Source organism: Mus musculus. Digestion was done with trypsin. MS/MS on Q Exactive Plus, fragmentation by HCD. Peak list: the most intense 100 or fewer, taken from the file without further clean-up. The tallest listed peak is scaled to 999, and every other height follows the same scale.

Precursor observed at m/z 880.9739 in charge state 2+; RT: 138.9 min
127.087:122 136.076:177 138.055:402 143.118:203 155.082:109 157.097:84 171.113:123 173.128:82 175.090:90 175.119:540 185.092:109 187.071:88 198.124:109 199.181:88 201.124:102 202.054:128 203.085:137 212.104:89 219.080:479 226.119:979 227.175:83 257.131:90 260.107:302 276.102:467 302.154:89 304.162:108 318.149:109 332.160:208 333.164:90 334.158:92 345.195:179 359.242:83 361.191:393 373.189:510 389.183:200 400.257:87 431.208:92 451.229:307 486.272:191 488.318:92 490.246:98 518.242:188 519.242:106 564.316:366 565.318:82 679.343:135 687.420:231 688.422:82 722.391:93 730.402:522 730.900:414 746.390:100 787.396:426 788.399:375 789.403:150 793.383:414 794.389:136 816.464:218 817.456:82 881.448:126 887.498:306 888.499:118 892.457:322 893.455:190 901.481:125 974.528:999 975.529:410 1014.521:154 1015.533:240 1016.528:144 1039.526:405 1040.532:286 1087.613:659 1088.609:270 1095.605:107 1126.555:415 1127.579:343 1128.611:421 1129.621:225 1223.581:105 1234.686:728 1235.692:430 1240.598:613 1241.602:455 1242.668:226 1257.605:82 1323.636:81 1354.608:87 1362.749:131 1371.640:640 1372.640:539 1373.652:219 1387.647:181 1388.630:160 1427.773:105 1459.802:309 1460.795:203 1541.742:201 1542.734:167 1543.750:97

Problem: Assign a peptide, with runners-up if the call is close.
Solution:
1. LGMPQFLSAEAQSLLR, 99%

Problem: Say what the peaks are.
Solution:
y1: 175.12
y4: 488.32
y6: 687.42
y7: 816.46
y8: 887.50
y9: 974.53
y10: 1087.61
y11: 1234.69
y12: 1362.75
y13: 1459.80
y13 2+: 730.40
b2: 171.11
b3: 302.15
a2: 143.12
internal PQF: 373.19
internal PQFL: 486.27
y6 iso1: 688.42
y13 2+ iso1: 730.90
y8 iso1: 888.50
y9 iso1: 975.53
y10 iso1: 1088.61
y11 iso1: 1235.69
y13 iso1: 1460.80

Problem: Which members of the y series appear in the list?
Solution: y1, y4, y6, y7, y8, y9, y10, y11, y12 and y13.